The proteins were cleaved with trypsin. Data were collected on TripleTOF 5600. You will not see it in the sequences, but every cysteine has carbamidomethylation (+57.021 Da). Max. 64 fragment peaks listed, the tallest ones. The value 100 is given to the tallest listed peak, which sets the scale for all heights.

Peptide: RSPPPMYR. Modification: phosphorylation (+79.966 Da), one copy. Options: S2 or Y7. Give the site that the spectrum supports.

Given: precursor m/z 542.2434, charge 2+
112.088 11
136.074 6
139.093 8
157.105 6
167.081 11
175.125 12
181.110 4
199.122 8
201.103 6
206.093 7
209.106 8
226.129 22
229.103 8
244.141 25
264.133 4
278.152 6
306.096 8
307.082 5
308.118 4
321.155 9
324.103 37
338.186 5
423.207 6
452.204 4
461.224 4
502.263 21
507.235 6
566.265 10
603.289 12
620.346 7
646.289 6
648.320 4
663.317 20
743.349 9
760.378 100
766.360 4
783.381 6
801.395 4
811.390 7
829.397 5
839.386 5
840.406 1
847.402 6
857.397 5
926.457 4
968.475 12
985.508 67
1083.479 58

S2 carries the modification: RS[Phospho]PPPMYR. The evidence from b2 at 324.103, y5 at 663.317 and y6 at 760.378 fits S2 and not Y7.

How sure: 0.99
Identified fragments:
338.186,y2
566.265,y4
663.317,y5
760.378,y6
324.103,b2
157.105,y1-H2O
321.155,y2-NH3
452.204,y3-NH3
646.289,y5-NH3
743.349,y6-NH3
829.397,y7-H3PO4
226.129,b2-H3PO4
306.096,b2-H2O
307.082,b2-NH3
648.320,b6-H3PO4
811.390,b7-H3PO4
136.074,immonium Y